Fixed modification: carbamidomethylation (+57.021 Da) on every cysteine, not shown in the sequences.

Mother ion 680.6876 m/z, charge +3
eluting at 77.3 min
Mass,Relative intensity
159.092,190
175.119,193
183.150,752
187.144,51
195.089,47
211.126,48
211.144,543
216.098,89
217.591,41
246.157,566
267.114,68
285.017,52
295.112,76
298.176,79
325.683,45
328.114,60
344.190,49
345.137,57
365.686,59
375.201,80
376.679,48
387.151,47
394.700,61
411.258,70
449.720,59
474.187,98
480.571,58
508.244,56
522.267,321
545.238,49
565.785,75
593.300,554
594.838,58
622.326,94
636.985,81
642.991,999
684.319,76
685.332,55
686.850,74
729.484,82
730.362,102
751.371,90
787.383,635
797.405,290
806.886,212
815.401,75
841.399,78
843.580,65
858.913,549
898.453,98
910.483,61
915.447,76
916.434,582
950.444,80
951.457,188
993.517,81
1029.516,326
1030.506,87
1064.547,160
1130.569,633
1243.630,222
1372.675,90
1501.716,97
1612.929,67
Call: IPLSQEEITLQ[Deamidated]GHAFEAR [0.99]
Modifications: deamidation on Q11 | Elemental formula: C90H142N24O30 | Theoretical neutral mass: 2039.0324 Da | Precursor error: +4.2 ppm | Explained intensity: 81% | Backbone bonds with an ion: 17 of 17 | Protein's organism: Homo sapiens | Measured neutral mass: 2039.041 Da
What each peak is: 175.119 -> y1 +R | 246.157 -> y2 +A | 375.201 -> y3 +E | 522.267 -> y4 +F | 593.300 -> y5 +A | 730.362 -> y6 +H | 365.686 -> y6(2+) | 787.383 -> y7 +G | 916.434 -> y8 +Q[Deamidated] | 1029.516 -> y9 +L | 1130.569 -> y10 +T | 565.785 -> y10(2+) | 1243.630 -> y11 +I | 622.326 -> y11(2+) | 1372.675 -> y12 +E | 686.850 -> y12(2+) | 1501.716 -> y13 +E | 751.371 -> y13(2+) | 815.401 -> y14(2+) +Q | 858.913 -> y15(2+) +S | 915.447 -> y16(2+) +L | 642.991 -> y17(3+) +P | 211.144 -> b2 +IP | 411.258 -> b4 +LS | 797.405 -> b7 +QEE | 910.483 -> b8 +I | 449.720 -> y8-H2O(2+) | 806.886 -> y14-NH3(2+) | 993.517 -> b9-H2O | 183.150 -> a2 | 195.089 -> int. GH | 216.098 -> int. SQ | 298.176 -> int. PLS | 387.151 -> int. QEE | 474.187 -> int. SQEE | 684.319 -> int. PLSQEE

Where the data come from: The sample is from Homo sapiens. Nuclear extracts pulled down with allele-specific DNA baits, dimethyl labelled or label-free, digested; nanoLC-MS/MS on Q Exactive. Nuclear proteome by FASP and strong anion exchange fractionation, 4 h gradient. Protease used: trypsin. MS/MS fragmentation: HCD.